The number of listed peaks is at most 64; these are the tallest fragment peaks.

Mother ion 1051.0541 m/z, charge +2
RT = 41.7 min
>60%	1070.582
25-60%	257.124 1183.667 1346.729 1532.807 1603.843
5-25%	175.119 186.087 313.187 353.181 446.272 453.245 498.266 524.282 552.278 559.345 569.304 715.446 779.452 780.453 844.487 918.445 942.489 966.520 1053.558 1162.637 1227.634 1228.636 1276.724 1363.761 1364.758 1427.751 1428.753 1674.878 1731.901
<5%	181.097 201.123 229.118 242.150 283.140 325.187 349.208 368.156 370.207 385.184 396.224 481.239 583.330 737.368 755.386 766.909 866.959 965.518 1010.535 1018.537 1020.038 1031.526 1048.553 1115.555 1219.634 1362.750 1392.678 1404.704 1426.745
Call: GQALGAAWYLPEERPITTK (0.99)
PTMs: none
Formula: C96H149N25O28
Monoisotopic mass: 2100.1004 Da
Mass error: -3.2 ppm
Bond coverage: 13 of 18
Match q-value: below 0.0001
From protein: ATP-dependent zinc metalloprotease FtsH (ftsH, A0A2G9IGA4)
Taxon: Prevotella intermedia
Neutral mass: 2100.094 Da
Order taken from the database: G1-Q2, P11-E12, P15-I16, T17-K19
Fragment assignments:
- b2, 186.09
- ALG internal, 242.15
- b3, 257.12
- QAL internal, 313.19
- y3, 349.21
- b4-17, 353.18
- b4, 370.21
- b6-17, 481.24
- b6, 498.27
- b7-17, 552.28
- y5, 559.35
- b7, 569.30
- y10-18^2, 583.33
- y6, 715.45
- b8-18, 737.37
- b8, 755.39
- y12^2, 766.91
- y7, 844.49
- b9, 918.45
- b10, 1031.53
- y9-17, 1053.56
- y9, 1070.58
- y10, 1183.67
- y11, 1346.73
- y12, 1532.81
- y13, 1603.84
- y14, 1674.88
- y15, 1731.90

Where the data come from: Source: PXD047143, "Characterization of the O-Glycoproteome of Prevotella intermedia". Sampled organism(s): Prevotella intermedia ATCC 25611 = DSM 20706. Sample conditions: strain: ATCC 25611. Cleavage enzyme: trypsin. The mass spectrometer was Orbitrap Fusion Lumos.